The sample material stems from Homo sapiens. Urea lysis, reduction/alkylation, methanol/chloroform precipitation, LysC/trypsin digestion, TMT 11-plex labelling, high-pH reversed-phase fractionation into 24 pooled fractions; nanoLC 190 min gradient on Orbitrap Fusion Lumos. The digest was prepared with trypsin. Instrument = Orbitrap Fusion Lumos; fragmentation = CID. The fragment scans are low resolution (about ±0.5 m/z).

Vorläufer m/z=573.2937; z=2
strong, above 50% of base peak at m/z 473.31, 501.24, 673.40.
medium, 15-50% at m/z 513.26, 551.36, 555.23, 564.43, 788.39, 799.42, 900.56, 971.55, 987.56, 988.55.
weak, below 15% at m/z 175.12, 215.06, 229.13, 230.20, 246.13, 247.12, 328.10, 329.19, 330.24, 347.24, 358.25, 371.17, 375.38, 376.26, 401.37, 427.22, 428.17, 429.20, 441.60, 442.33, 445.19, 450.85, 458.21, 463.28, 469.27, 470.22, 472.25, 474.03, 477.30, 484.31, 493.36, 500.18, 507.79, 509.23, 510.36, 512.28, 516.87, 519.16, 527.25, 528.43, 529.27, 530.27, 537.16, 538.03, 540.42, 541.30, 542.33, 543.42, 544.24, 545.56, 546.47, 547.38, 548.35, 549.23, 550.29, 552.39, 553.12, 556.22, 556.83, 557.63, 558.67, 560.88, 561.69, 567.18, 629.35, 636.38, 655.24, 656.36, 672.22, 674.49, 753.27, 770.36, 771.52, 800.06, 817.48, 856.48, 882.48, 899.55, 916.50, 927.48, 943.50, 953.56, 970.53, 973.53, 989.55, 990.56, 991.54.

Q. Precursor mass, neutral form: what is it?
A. 1144.573 Da, found by subtracting 1.00728 from the m/z and multiplying the difference by 2.

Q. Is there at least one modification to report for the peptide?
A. Yep: a TMT 6/10/11-plex tag on the N-terminus.

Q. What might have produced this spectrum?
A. [+229.1629]-QDYYTAR
Posterior probability: 99%
Not ruled out: none

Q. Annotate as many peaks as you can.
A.
y1: 175.12
y2-NH3: 229.13
b1: 358.25
b2: 473.31
y4: 510.36
precursor-H2O++: 564.43
b3: 636.38
y5: 673.40
y5 M+1: 674.49
y6-H2O: 770.36
y6: 788.39
b4: 799.42
b5-H2O: 882.48
b5: 900.56
a6: 943.50
b6-H2O: 953.56
b6: 971.55

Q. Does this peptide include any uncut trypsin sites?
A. No site was missed.

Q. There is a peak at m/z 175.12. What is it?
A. It is y1 at m/z 175.12: the last residue (R), charge 1+.

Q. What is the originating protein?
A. HAUS augmin-like complex subunit 3 (HAUS3, Q68CZ6), residues 363 to 369.